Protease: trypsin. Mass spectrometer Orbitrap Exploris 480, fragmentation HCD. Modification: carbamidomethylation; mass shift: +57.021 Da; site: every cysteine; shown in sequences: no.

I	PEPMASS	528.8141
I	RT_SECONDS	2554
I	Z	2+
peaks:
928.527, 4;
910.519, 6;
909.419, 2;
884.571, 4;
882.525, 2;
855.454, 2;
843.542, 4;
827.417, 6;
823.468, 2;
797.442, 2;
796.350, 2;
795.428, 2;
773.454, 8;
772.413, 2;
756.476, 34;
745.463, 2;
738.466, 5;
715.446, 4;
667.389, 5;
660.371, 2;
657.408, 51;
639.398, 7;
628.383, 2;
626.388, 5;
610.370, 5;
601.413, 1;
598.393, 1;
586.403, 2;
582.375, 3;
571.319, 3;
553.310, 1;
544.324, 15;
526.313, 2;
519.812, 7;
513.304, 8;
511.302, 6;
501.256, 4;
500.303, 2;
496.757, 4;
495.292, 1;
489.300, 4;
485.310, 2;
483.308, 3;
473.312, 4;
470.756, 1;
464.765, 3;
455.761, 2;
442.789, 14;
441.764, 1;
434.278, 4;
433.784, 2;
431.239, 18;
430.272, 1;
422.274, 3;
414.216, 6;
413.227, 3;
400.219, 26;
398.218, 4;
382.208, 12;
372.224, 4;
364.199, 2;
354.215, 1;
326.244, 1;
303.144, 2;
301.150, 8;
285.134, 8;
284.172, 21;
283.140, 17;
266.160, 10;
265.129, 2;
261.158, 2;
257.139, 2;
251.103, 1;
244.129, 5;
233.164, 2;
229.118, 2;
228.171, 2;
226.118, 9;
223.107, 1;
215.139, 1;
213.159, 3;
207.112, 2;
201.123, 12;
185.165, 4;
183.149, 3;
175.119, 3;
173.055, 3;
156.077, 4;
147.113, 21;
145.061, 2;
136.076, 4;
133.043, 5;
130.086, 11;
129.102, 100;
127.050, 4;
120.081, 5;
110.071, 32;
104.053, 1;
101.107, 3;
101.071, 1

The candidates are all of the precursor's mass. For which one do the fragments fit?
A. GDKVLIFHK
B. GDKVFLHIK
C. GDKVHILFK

Choice A, GDKVLIFHK. How many b and y ions does each candidate match? 17 for A, 13 for B and 11 for C.

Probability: 99%
Annotation: 101.11 imm(K) | 110.07 imm(H) | 120.08 imm(F) | 129.10 y1-H2O | 130.09 y1-NH3 | 145.06 a2 | 147.11 y1 | 173.06 b2 | 185.17 internal VL-CO | 213.16 internal VL | 228.17 internal KV | 233.16 internal IF-CO | 244.13 internal DK | 257.14 internal FH-CO | 261.16 internal IF | 266.16 y2-H2O | 283.14 b3-H2O | 284.17 y2 | 285.13 internal FH | 301.15 b3 | 326.24 internal VLI | 372.22 a4 | 382.21 b4-H2O | 398.22 internal IFH | 400.22 b4 | 413.23 y3-H2O | 414.22 y3-NH3 | 431.24 y3 | 434.28 y7-NH3^2 | 442.79 y7^2 | 455.76 b8^2 | 473.31 internal VLIF | 485.31 a5 | 495.29 b5-H2O | 500.30 y8^2 | 511.30 internal LIFH | 513.30 b5 | 519.81 prec-H2O^2 | 526.31 y4-H2O | 544.32 y4 | 598.39 a6 | 626.39 b6 | 657.41 y5 | 745.46 a7 | 756.48 y6 | 773.45 b7 | 884.57 y7 | 910.52 b8
Further peaks fit a co-eluting peptide: DLCGHGVGIK, 2+, precursor 528.27. Ions: 229.12 b2 | 610.37 y6 | 667.39 y7 | 827.42 y8 | 909.42 b9